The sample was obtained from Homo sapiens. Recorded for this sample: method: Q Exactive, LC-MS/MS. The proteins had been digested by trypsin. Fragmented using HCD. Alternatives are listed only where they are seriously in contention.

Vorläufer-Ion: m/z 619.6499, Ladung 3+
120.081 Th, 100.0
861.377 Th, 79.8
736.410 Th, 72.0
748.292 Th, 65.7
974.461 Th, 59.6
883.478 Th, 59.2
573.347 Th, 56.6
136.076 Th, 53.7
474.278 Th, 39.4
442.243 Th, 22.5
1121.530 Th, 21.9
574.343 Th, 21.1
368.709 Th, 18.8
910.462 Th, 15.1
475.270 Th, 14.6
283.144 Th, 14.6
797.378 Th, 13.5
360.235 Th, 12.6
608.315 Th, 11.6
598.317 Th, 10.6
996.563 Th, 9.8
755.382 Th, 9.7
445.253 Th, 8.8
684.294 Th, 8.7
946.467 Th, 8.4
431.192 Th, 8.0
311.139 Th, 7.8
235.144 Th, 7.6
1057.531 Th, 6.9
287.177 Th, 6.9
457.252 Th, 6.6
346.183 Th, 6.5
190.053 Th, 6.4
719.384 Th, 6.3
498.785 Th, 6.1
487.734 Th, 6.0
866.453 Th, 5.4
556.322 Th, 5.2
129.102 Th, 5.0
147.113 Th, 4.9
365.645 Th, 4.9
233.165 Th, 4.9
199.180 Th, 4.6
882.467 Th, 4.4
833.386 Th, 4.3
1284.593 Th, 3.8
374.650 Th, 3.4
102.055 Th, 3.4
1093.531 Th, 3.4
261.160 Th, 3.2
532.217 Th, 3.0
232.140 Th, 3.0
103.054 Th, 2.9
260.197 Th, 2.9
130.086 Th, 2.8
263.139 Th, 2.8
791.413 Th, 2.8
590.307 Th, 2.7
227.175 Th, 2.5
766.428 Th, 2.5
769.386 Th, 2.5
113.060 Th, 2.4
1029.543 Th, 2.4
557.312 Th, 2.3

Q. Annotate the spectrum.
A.
| m/z | ion |
|---|---|
| 102.055 | imm(E) |
| 120.081 | imm(F) |
| 129.102 | y1-H2O |
| 130.086 | y1-NH3 |
| 136.076 | imm(Y) |
| 147.113 | y1 |
| 190.053 | b1 |
| 199.180 | int. LL-CO |
| 227.175 | int. LL |
| 233.165 | int. LF-CO |
| 235.144 | int. YV-CO |
| 261.160 | int. LF |
| 263.139 | int. YV |
| 283.144 | int. FY-CO |
| 287.177 | y5++ |
| 311.139 | int. FY |
| 360.235 | y3 |
| 365.645 | b6-H2O++ |
| 368.709 | y6++ |
| 374.650 | b6++ |
| 431.192 | b7++ |
| 442.243 | y7++ |
| 457.252 | y4-NH3 |
| 474.278 | y4 |
| 487.734 | b8++ |
| 498.785 | y8++ |
| 532.217 | b4 |
| 556.322 | y5-NH3 |
| 573.347 | y5 |
| 598.317 | precursor-CH4SO+++ |
| 684.294 | b6-CH4SO |
| 719.384 | y6-NH3 |
| 736.410 | y6 |
| 748.292 | b6 |
| 797.378 | b7-CH4SO |
| 833.386 | a7 |
| 861.377 | b7 |
| 866.453 | y7-NH3 |
| 883.478 | y7 |
| 910.462 | b8-CH4SO |
| 946.467 | a8 |
| 974.461 | b8 |
| 996.563 | y8 |
| 1057.531 | b9-CH4SO |
| 1093.531 | a9 |
| 1121.530 | b9 |
| 1284.593 | b10 |

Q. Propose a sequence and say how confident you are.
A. [+42.0106]-M[+15.9949]DRASELLFYVNGRK
Conf.: 99%

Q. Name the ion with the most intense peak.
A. Ion: imm(F). m/z: 120.081. Corresponds to the immonium ion of phenylalanine.

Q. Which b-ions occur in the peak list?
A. b1, b4, b6, b7, b8, b9 and b10.

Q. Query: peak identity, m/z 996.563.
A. The ion y8 accounts for m/z 996.563: the last 8 residues (LFYVNGRK), charge 1+.

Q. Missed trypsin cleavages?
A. It contains 2, located after R3 and R14.